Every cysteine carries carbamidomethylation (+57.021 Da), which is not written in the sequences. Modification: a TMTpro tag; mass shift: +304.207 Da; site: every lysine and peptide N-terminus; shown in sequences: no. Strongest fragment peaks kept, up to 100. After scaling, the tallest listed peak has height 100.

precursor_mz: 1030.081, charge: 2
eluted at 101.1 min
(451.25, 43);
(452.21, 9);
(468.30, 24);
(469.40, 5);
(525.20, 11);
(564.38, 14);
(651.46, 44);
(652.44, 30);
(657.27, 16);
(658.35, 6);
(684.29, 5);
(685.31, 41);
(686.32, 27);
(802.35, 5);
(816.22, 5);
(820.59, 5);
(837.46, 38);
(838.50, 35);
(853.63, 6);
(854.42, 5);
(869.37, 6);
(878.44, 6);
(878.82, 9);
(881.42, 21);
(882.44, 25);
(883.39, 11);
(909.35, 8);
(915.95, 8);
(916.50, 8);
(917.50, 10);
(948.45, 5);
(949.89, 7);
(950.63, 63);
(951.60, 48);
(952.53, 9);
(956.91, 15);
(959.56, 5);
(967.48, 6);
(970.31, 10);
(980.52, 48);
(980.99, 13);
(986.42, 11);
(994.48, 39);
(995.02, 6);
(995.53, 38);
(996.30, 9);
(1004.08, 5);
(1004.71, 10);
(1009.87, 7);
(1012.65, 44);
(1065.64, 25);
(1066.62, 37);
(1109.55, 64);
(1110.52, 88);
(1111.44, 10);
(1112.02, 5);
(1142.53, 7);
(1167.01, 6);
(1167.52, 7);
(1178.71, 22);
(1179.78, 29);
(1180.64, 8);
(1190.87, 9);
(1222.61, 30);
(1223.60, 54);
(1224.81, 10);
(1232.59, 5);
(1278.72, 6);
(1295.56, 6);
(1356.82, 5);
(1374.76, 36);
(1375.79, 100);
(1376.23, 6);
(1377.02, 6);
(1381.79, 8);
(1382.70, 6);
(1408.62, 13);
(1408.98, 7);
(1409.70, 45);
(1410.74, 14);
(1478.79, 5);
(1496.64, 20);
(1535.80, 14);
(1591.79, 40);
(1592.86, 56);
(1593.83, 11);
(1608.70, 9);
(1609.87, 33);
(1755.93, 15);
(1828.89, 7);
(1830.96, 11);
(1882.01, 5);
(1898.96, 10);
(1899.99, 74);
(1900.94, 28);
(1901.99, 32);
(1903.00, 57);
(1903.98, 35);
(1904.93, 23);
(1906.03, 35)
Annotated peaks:
451.25: y1
564.38: y2
651.46: y3
837.46: y4
950.63: y5
1065.64: y6
1178.71: y7
1374.76: y9
1591.79: y11
468.30: b1
525.20: b2
685.31: b3
881.42: b5
994.48: b6
1109.55: b7
1222.61: b8
1408.62: b9
1608.70: b11
820.59: y4-NH3
1356.82: y9-H2O
657.27: a3
452.21: y1 M+1
469.40: b1 M+1
951.60: y5 M+1
Peptide candidates:
1) YGCPVLDLWSLK - 0.99
Molecular formula: C84[13C]14H153N17[15N]4O24S
Calculated monoisotopic mass: 2058.1469 Da
Backbone bonds with an ion: 10 of 11
From protein: Lysophospholipase L1-related esterase (KY5_7147, A0A291QL41)

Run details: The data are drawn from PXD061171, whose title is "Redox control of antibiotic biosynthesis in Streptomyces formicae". The sample derives from Streptomyces formicae. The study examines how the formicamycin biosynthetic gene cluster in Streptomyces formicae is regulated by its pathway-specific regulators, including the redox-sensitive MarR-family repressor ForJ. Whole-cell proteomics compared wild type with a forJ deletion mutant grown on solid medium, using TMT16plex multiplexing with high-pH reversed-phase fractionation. Recorded for this sample: material: whole-cell biomass; medium: SFM agar; time: 5 days growth. The sample was digested using trypsin. Acquisition details: instrument Orbitrap Eclipse, fragmentation CID. Fragment masses are of low resolution, good to about 0.5 m/z.